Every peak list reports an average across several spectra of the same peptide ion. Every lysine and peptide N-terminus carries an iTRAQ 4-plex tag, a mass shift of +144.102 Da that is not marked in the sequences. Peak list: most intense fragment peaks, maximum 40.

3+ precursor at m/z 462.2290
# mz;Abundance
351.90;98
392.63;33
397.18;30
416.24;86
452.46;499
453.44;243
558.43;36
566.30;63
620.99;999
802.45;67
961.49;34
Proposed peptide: HAETFDDHLR (confidence 0.60)
Identified fragments: 392.63 [y6-H2O++], 452.46 [y7++], 566.30 [b4-NH3], 802.45 [y6]

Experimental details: The sample derives from Arabidopsis thaliana. Note that fragmentation was by CID. MS2 resolution: low (0.5 m/z tolerance).